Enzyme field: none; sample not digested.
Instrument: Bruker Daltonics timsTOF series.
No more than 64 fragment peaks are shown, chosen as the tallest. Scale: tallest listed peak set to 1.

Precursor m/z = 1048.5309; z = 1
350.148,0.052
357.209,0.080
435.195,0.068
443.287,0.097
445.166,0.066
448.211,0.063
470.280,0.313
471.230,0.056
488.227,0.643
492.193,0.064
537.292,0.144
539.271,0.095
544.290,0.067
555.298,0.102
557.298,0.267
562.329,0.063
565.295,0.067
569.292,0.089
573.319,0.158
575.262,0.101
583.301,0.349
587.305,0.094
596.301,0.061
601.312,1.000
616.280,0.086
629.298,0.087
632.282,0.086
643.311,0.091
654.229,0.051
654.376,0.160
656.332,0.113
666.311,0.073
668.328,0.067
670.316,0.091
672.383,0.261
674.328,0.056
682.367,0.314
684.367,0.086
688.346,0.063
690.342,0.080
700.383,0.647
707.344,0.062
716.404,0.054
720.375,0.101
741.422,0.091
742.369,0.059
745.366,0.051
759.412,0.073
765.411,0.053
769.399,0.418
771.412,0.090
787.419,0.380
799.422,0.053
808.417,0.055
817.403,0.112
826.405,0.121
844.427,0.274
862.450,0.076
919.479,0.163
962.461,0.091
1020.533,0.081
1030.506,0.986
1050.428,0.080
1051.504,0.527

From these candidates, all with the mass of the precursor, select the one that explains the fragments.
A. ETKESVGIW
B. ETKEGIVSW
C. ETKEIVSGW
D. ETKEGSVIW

Candidate C. Compare the matched b and y ions: 6 for A, 4 for B, 8 for C and 5 for D.

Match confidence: 0.99
Peaks accounted for:
357.209  internal IVSG
448.211  y4
488.227  b4
573.319  a5
583.301  b5-H2O
601.312  b5
672.383  a6
682.367  b6-H2O
690.342  y6
700.383  b6
759.412  a7
769.399  b7-H2O
787.419  b7
826.405  b8-H2O
844.427  b8
919.479  y8
1030.506  precursor-H2O